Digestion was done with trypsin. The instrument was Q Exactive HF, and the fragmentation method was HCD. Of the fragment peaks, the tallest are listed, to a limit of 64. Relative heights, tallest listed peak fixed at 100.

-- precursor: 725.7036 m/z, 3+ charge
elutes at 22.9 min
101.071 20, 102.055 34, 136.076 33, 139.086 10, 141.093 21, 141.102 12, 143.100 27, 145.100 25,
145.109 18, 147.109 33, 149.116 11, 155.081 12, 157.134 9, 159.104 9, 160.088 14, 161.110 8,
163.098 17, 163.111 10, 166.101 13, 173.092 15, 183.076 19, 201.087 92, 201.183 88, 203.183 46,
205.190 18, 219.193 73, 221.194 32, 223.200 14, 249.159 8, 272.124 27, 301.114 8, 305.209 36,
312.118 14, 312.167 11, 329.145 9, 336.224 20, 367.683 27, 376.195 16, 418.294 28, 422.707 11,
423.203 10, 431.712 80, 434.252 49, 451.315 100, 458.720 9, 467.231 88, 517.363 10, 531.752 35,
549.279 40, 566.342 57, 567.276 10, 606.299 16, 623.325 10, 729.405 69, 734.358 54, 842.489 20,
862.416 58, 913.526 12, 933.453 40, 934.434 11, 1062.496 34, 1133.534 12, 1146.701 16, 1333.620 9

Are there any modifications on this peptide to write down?
Yes, it bears an iTRAQ 8-plex tag on the N-terminus and an iTRAQ 8-plex tag on K14.

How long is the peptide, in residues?
Its length is 14 residues.

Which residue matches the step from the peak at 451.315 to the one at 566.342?
Subtraction gives 115.027, which matches the residue mass of aspartate (D) (115.027).

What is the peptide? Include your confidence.
  (+304.21)-EDGQQAEAEALYDK(+304.21), probability 99%

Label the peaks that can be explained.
[(451.315, "y1"), (729.405, "y3"), (862.416, "b5"), (566.342, "y2"), (734.358, "b4"), (434.252, "b1"), (549.279, "b2"), (933.453, "b6"), (305.209, "intact tag"), (102.055, "immonium E"), (1062.496, "b7"), (136.076, "immonium Y"), (272.124, "internal-AEA"), (842.489, "y4"), (101.071, "immonium Q"), (606.299, "b3"), (1133.534, "b8"), (913.526, "y5"), (329.145, "internal-QAE"), (1333.620, "b10"), (301.114, "internal-DGQ")]

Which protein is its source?
Photosystem I assembly protein Ycf3 (ycf3, B0JVY3), residues 125 to 138.